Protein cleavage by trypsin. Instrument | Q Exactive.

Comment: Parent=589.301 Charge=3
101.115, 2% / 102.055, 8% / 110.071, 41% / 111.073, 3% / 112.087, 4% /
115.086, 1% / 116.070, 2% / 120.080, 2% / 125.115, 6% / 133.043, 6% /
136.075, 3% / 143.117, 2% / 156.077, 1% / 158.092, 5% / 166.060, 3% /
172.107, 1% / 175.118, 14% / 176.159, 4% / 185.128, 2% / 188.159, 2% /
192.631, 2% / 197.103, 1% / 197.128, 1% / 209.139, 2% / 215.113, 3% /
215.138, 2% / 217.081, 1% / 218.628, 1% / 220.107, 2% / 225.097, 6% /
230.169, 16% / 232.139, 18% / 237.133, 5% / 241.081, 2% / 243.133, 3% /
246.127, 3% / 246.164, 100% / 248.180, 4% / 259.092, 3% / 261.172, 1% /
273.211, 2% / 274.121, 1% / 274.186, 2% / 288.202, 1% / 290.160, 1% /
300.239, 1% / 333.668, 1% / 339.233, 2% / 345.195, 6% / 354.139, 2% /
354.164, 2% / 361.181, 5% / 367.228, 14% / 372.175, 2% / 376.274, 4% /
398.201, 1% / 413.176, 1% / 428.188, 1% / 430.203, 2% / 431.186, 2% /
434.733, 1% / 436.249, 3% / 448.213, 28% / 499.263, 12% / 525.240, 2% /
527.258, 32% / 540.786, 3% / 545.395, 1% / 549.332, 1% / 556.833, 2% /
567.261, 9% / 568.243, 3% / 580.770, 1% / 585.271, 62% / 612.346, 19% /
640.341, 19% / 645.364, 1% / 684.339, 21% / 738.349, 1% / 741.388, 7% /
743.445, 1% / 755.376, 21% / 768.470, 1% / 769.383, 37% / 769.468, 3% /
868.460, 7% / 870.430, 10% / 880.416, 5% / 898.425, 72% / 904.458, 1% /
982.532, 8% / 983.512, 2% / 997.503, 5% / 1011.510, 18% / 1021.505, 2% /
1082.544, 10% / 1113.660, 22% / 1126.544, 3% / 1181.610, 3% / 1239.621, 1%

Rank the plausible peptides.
{"(tmt)-HC(cam)LEELAVHSEGR": "99%"}

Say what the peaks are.
175.118 [y1], 232.139 [y2], 361.181 [y3], 448.213 [y4], 585.271 [y5], 684.339 [y6], 755.376 [y7], 868.460 [y8], 434.733 [y8^2], 997.503 [y9], 1126.544 [y10], 1239.621 [y11], 367.228 [b1], 527.258 [b2], 640.341 [b3], 769.383 [b4], 898.425 [b5], 1011.510 [b6], 1082.544 [b7], 1181.610 [b8], 158.092 [y1-17], 215.113 [y2-17], 430.203 [y4-18], 431.186 [y4-17], 567.261 [y5-18], 568.243 [y5-17], 333.668 [y6-18^2], 738.349 [y7-17], 880.416 [b5-18], 339.233 [a1], 612.346 [a3], 741.388 [a4], 870.430 [a5], 983.512 [a6], 185.128 [LA internal], 197.103 [HS-28 internal], 209.139 [VH-28 internal], 215.138 [LE-28 internal], 217.081 [SE internal], 225.097 [HS internal], 237.133 [VH internal], 241.081 [EE-18 internal], 243.133 [LE internal], 246.127 [C(cam)L-28 internal], 259.092 [EE internal], 274.121 [C(cam)L internal], 354.139 [HSE internal], 354.164 [LEE-18 internal], 372.175 [LEE internal], 102.055 [E immonium], 110.071 [H immonium], 112.087 [R-17 immonium], 133.043 [C(cam) immonium], 230.169 [cleaved tag]